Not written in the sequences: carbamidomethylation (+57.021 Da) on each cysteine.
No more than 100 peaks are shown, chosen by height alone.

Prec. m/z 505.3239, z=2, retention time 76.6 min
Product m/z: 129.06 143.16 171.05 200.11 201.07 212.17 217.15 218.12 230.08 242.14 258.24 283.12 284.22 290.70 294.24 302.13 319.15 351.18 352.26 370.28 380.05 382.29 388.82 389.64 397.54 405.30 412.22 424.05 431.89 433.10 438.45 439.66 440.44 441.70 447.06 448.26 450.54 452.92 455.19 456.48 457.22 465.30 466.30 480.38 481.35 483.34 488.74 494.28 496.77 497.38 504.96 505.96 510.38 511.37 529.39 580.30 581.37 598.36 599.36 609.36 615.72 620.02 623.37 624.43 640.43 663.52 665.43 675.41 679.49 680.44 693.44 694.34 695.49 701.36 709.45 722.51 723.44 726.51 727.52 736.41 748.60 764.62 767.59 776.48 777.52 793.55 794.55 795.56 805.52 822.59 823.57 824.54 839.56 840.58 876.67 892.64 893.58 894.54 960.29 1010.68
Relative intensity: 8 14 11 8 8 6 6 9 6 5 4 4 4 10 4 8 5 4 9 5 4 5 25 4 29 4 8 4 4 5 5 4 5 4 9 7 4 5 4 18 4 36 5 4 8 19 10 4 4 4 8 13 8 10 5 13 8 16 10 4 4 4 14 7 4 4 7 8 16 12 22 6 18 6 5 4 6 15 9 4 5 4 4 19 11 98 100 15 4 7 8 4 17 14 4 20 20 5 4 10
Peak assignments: 217.15 -> y2; 598.36 -> y6; 726.51 -> y7; 839.56 -> y8; 171.05 -> b2; 284.22 -> b3; 412.22 -> b4; 679.49 -> b7; 793.55 -> b8; 892.64 -> b9; 447.06 -> b9^2; 483.34 -> y5-H2O; 709.45 -> y7-NH3; 822.59 -> y8-NH3; 776.48 -> b8-NH3; 143.16 -> a2; 481.35 -> a5; 727.52 -> y7 13C; 777.52 -> b8-NH3 13C
Best hit: GLLKPGLNVV
Probability correct: 99%
Elemental formula: C47H84N12O12; Precursor mass error: +0.1 ppm; Intensity explained: 30%; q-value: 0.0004; Source protein: Probable rRNA-processing protein EBP2 (EBNA1BP2, Q99848); Residues: 30-39; Taxon: Homo sapiens; Precursor neutral mass: 1008.633 Da; Termini: one end was not made by the enzyme

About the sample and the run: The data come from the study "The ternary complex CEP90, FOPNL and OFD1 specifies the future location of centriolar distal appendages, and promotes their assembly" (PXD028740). The sample is from Homo sapiens. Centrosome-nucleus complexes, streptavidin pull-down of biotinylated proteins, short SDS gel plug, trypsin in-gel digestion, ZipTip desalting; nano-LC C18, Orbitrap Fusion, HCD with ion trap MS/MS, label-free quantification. Experimental condition: strain: HEK293 Flp-In T-REx; material: centrosome-nucleus complexes; extract: streptavidin pull-down (BioID). Proteolysis: trypsin. MS2 spectra: CID, acquired on Orbitrap Fusion. Fragments were measured at unit resolution, so match them within 0.5 m/z.